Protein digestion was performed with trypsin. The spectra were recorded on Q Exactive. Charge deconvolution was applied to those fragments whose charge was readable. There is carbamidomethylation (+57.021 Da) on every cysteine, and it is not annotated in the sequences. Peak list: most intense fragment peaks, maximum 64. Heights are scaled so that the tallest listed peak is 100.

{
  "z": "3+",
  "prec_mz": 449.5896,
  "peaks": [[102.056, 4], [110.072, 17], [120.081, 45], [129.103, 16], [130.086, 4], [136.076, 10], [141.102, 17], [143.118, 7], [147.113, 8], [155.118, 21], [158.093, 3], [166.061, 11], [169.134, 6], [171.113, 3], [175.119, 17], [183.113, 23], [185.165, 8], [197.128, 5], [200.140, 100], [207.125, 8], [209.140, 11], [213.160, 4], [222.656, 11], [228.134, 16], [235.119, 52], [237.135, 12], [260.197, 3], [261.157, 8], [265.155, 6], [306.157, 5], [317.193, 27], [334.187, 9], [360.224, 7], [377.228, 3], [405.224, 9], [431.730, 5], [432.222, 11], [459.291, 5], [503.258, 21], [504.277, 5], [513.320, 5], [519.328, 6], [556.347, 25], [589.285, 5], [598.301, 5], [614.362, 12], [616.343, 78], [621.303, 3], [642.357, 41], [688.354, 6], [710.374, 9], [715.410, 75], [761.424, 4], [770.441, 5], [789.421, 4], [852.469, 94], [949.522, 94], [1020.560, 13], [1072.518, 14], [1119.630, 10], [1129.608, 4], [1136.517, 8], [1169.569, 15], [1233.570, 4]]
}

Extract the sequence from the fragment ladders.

Taking the precursor at m/z 449.5896 with its charge of 3+, we get a neutral mass of 1345.747 Da.

Here is the y series, read from the C-terminus and starting from water plus a proton (19.018):
y1 175.119: +156.101 = R
y3 317.193: +142.074 = perhaps A + A
y4 432.222: +115.029 = D
y5 503.258: +71.036 = A
y6 616.343: +113.085 = L/I
y7 715.410: +99.067 = V
y8 852.469: +137.059 = H
y9 949.522: +97.053 = P
y10 1020.560: +71.038 = A
y11 1119.630: +99.070 = V
Mass difference, last y ion to MH+: 227.12 = a mass that would fit A + R, or L/I + N, or Q + V

Sequence with mass gaps: (227.12 Da)VAPHVLAD(142.074 Da)R. L = Leu or Ile.

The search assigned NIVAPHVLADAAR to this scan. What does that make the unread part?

NI accounts for the 227.12 gap (calc. 227.127).
AA accounts for the 142.074 gap (calc. 142.074).
The peptide's calculated mass is 1345.747 Da.

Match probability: 99%
Peak labels:
imm H: 110.072
internal VA-CO: 143.118
y1-NH3: 158.093
internal VA: 171.113
y1: 175.119
internal IV-CO: 185.165
a2: 200.140
internal PH-CO: 207.125
internal HV-CO: 209.140
internal IV: 213.160
b2: 228.134
internal PH: 235.119
internal HV: 237.135
internal APH: 306.157
y3: 317.193
internal PHV: 334.187
internal VAPH: 405.224
y4: 432.222
y5: 503.258
y6: 616.343
y7: 715.410
y8: 852.469
y9: 949.522
y10: 1020.560
y11: 1119.630